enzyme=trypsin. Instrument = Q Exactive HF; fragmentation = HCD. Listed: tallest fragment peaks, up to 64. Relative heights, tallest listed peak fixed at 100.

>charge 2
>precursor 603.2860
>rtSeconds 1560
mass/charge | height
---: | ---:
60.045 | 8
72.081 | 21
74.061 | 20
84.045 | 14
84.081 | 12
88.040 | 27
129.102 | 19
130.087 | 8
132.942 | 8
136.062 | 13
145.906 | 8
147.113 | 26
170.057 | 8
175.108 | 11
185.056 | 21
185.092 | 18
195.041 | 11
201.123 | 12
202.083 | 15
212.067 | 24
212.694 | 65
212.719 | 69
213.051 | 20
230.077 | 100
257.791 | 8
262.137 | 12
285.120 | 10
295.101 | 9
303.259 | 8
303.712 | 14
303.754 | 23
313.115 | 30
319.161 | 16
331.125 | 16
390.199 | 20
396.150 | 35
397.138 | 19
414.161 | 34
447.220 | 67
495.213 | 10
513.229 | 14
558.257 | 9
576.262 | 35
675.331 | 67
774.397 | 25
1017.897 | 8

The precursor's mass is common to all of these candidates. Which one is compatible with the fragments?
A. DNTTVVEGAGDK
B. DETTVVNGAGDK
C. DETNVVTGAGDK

DNTTVVEGAGDK, listed as A. Matched b and y ion counts: 10 for A, 5 for B and 5 for C.

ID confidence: near certain
Annotation: 230.077 = b2 | 675.331 = y7 | 447.220 = y5 | 576.262 = y6 | 414.161 = b4-18 | 313.115 = b3-18 | 88.040 = a1 | 147.113 = y1 | 774.397 = y8 | 212.067 = b2-18 | 72.081 = imm V | 390.199 = y4 | 74.061 = imm T | 213.051 = b2-17 | 129.102 = y1-18 | 331.125 = b3 | 319.161 = y3 | 202.083 = a2 | 513.229 = b5-18 | 84.045 = imm E-18 | 84.081 = imm K-17 | 262.137 = y2 | 201.123 = internal TV | 558.257 = y6-18 | 130.087 = y1-17